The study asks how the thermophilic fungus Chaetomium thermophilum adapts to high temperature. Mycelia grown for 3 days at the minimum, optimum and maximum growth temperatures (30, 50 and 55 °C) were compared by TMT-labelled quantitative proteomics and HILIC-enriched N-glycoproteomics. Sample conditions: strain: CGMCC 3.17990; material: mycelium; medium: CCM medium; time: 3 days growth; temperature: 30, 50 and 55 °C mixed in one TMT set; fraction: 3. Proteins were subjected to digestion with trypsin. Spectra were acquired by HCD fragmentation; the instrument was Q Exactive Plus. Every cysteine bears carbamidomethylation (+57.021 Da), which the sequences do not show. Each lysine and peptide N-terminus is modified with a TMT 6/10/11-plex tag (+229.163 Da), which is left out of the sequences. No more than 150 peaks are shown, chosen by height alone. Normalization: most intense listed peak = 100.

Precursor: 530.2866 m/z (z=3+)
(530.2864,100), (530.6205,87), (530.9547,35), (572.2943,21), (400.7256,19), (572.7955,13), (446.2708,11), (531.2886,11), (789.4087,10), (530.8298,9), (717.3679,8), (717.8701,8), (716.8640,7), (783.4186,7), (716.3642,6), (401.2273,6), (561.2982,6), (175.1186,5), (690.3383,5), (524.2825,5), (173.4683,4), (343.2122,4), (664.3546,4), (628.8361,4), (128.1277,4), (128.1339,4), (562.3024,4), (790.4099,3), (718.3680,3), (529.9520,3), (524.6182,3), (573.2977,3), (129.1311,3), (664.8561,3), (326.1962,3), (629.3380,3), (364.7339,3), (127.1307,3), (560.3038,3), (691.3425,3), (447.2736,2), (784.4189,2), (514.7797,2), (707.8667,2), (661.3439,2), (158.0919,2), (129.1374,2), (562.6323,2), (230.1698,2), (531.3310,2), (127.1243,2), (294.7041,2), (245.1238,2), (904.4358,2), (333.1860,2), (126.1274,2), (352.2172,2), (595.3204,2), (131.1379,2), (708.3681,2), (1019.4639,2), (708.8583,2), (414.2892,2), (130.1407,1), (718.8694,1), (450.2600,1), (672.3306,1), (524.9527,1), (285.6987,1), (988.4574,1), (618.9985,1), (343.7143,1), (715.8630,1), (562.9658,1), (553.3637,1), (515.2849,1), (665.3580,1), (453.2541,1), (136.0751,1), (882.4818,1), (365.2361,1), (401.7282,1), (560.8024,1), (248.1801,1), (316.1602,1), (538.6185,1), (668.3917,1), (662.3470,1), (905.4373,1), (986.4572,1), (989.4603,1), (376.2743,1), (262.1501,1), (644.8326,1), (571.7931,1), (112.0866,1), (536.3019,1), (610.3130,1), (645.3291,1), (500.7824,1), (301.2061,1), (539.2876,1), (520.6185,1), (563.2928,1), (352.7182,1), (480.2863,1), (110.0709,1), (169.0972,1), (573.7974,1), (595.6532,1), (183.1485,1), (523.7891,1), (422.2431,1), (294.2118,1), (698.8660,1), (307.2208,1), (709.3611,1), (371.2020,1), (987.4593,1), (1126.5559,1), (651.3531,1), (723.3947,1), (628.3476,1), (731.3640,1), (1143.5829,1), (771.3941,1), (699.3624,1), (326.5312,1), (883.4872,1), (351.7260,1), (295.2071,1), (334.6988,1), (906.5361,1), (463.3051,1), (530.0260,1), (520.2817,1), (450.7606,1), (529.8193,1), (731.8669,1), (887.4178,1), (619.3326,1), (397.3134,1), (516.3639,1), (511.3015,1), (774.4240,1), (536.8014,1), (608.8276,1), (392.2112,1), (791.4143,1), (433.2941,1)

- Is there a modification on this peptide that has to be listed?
  Negative.

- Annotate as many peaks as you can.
  m/z 175.1186: y1 +R
m/z 262.1501: y2 +S
m/z 333.1860: y3 +A
m/z 446.2708: y4 +I
m/z 561.2982: y5 +D
m/z 690.3383: y6 +E
m/z 789.4087: y7 +V
m/z 904.4358: y8 +D
m/z 1019.4639: y9 +D
m/z 644.8326: y11++ +LR
m/z 301.2061: b1 +A
m/z 414.2892: b2 +L
m/z 285.6987: b3++ +R
m/z 343.2122: b4++ +D
m/z 400.7256: b5++ +D
m/z 450.2600: b6++ +V
m/z 514.7797: b7++ +E
m/z 1143.5829: b8 +D
m/z 572.2943: b8++
m/z 628.8361: b9++ +I
m/z 664.3546: b10++ +A
m/z 707.8667: b11++ +S
m/z 158.0919: y1-NH3
m/z 245.1238: y2-NH3
m/z 316.1602: y3-NH3
m/z 672.3306: y6-H2O
m/z 771.3941: y7-H2O
m/z 553.3637: b3-NH3
m/z 668.3917: b4-NH3
m/z 334.6988: b4-NH3++
m/z 783.4186: b5-NH3
m/z 392.2112: b5-NH3++
m/z 882.4818: b6-NH3
m/z 1126.5559: b8-NH3
m/z 563.2928: b8-H2O++
m/z 698.8660: b11-H2O++
m/z 524.2825: precursor-H2O+++
m/z 530.2864: precursor+++
m/z 112.0866: immonium R-NH3
m/z 230.1698: whole tag
m/z 126.1274: tag reporter
m/z 127.1243: tag reporter
m/z 127.1307: tag reporter
m/z 128.1277: tag reporter
m/z 128.1339: tag reporter
m/z 129.1311: tag reporter
m/z 129.1374: tag reporter
m/z 130.1407: tag reporter
m/z 131.1379: tag reporter
m/z 343.7143: b4++ 13C
m/z 401.2273: b5++ 13C
m/z 401.7282: b5++ 13C2
m/z 447.2736: y4 13C
m/z 450.7606: b6++ 13C
m/z 515.2849: b7++ 13C
m/z 524.6182: precursor-H2O+++ 13C
m/z 524.9527: precursor-H2O+++ 13C2
m/z 530.6205: precursor+++ 13C
m/z 530.9547: precursor+++ 13C2
m/z 531.2886: precursor+++ 13C3
m/z 562.3024: y5 13C
m/z 572.7955: b8++ 13C
m/z 573.2977: b8++ 13C2
m/z 573.7974: b8++ 13C3
m/z 629.3380: b9++ 13C
m/z 645.3291: y11++ 13C
m/z 664.8561: b10++ 13C
m/z 665.3580: b10++ 13C2
m/z 691.3425: y6 13C
m/z 699.3624: b11-H2O++ 13C
m/z 708.3681: b11++ 13C
m/z 784.4189: b5-NH3 13C
m/z 790.4099: y7 13C
m/z 791.4143: y7 13C2
m/z 883.4872: b6-NH3 13C
m/z 905.4373: y8 13C

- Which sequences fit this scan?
  ALRDDVEDIASR
Probability: 99%